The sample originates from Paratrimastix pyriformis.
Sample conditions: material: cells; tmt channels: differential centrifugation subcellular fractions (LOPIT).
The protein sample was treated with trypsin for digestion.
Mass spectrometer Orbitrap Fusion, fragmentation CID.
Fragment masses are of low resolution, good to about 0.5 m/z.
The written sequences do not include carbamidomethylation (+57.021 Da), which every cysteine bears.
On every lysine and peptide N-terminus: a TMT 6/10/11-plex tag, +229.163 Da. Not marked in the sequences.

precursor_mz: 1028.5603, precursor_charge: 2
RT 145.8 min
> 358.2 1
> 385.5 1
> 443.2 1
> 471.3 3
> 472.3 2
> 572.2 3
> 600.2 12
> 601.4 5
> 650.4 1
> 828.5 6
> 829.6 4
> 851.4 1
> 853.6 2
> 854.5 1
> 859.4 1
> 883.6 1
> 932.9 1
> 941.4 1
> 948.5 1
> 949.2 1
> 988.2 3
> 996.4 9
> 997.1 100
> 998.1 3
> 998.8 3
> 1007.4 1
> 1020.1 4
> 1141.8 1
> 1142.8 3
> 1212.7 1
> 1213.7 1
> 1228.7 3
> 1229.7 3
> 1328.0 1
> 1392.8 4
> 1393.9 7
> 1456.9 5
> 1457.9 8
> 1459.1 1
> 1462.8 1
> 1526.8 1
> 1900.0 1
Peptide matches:
1) AGLEPM[Oxidation]APTDALLWLGR	high, 90%
Formula: C90[13C]4H151N22[15N]O26S; Theoretical neutral mass: 2055.1026 Da; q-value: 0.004; Observed mass: 2055.106 Da; Residues whose order the peaks leave open: A1-L3, P5-D10, A11-R17
Assigned peaks:
> 358.2 1 [?]
> 385.5 1 [?]
> 443.2 1 [?]
> 471.3 3 [b3]
> 472.3 2 [?]
> 572.2 3 [a4]
> 600.2 12 [b4]
> 601.4 5 [b4 M+1]
> 650.4 1 [?]
> 828.5 6 [y7]
> 829.6 4 [y7 M+1]
> 851.4 1 [?]
> 853.6 2 [?]
> 854.5 1 [?]
> 859.4 1 [?]
> 883.6 1 [?]
> 932.9 1 [?]
> 941.4 1 [?]
> 948.5 1 [?]
> 949.2 1 [?]
> 988.2 3 [?]
> 996.4 9 [?]
> 997.1 100 [?]
> 998.1 3 [?]
> 998.8 3 [?]
> 1007.4 1 [?]
> 1020.1 4 [?]
> 1141.8 1 [?]
> 1142.8 3 [?]
> 1212.7 1 [?]
> 1213.7 1 [?]
> 1228.7 3 [b10]
> 1229.7 3 [?]
> 1328.0 1 [?]
> 1392.8 4 [?]
> 1393.9 7 [?]
> 1456.9 5 [y13]
> 1457.9 8 [?]
> 1459.1 1 [?]
> 1462.8 1 [?]
> 1526.8 1 [?]
> 1900.0 1 [?]